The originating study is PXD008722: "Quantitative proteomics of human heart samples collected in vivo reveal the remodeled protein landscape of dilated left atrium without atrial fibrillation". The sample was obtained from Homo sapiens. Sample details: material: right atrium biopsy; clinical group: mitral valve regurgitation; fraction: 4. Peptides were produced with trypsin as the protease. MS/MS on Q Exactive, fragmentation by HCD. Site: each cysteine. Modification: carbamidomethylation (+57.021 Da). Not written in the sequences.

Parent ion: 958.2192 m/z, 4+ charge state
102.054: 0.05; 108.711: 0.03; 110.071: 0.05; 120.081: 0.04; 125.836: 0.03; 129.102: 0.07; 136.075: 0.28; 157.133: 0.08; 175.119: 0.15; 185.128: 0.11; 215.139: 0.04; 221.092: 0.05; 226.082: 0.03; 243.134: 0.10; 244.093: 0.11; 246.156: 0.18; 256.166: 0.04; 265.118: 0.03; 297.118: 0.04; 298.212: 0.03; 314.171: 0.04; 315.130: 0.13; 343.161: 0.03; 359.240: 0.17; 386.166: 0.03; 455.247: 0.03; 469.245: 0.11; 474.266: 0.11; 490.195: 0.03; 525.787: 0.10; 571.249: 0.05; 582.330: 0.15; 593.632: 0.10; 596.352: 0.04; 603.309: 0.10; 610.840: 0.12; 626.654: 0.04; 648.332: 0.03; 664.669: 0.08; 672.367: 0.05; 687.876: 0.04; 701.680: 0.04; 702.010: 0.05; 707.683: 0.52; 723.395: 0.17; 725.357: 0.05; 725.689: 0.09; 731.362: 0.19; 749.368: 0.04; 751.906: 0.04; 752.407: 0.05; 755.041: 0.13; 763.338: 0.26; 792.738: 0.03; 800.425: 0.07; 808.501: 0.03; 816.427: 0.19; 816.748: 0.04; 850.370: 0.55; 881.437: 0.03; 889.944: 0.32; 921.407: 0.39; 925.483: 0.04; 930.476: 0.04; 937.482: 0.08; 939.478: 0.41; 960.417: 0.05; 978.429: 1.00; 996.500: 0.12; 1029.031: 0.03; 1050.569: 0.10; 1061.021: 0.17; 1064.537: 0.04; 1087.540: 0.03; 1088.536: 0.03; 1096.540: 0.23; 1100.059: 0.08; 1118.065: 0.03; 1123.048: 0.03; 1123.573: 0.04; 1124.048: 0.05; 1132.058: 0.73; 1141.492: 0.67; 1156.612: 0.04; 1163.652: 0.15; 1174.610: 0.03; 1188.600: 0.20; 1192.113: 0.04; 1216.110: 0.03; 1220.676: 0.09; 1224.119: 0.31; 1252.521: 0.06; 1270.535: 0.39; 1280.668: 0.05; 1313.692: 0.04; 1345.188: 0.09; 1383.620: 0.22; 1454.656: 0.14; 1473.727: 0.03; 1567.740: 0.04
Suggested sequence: STDRVLGAHILGPGAGEM(ox)VNEAALALEYGASCEDIAR
Certainty: firm, 99%
Elemental formula: C161H261N47O57S2; Calculated mass: 3828.8411 Da; Precursor error: +1.7 ppm; Matched intensity: 91%; Bond coverage: 29 of 36; Protein's organism: Homo sapiens; Precursor neutral mass: 3828.848 Da; Residues the ladder does not order: S1-L6, G7-A8, P13-G14
Fragment annotation: 102.05 (Imm-E), 110.07 (Imm-H), 136.08 (Imm-Y), 157.13 (internal AL-CO), 175.12 (y(1)), 185.13 (internal AL), 215.14 (internal LE-CO), 221.09 (internal YG), 226.08 (internal NE-H2O), 243.13 (internal LE), 244.09 (internal NE), 246.16 (y(2)), 256.17 (internal AAL), 297.12 (internal NEA-H2O), 298.21 (internal LAL), 314.17 (internal ALE), 315.13 (internal NEA), 343.16 (internal VNE), 359.24 (y(3)), 386.17 (internal NEAA), 469.25 (b(9)++), 474.27 (y(4)), 490.20 (internal EM(ox)VN), 525.79 (b(10)++), 571.25 (y(10)++), 582.33 (b(11)++), 593.63 (b(18)+++), 603.31 (y(5)), 610.84 (b(12)++), 626.65 (b(19)+++), 664.67 (b(20)+++), 672.37 (b(6)), 687.88 (b(14)++), 707.68 (b(21)+++), 723.40 (b(15)++), 731.36 (b(22)+++), 751.91 (b(16)++), 752.41 (b(16)++ M+1), 755.04 (b(23)+++), 763.34 (y(6)), 792.74 (b(24)+++), 800.43 (b(8)), 816.43 (b(17)++), 850.37 (y(7)), 881.44 (b(18)-NH3++), 889.94 (b(18)++), 921.41 (y(8)), 930.48 (b(19)-H2O++), 937.48 (b(9)), 939.48 (b(19)++), 960.42 (y(9)-H2O), 978.43 (y(9)), 996.50 (b(20)++), 1050.57 (b(10)), 1061.02 (b(21)++), 1087.54 (b(22)-H2O++), 1096.54 (b(22)++), 1123.05 (b(23)-H2O++), 1132.06 (b(23)++), 1141.49 (y(10)), 1163.65 (b(11)), 1188.60 (b(24)++), 1220.68 (b(12)), 1224.12 (b(25)++), 1252.52 (y(11)-H2O), 1270.54 (y(11)), 1280.67 (b(26)++), 1345.19 (b(27)++), 1383.62 (y(12)), 1454.66 (y(13)), 1567.74 (y(14))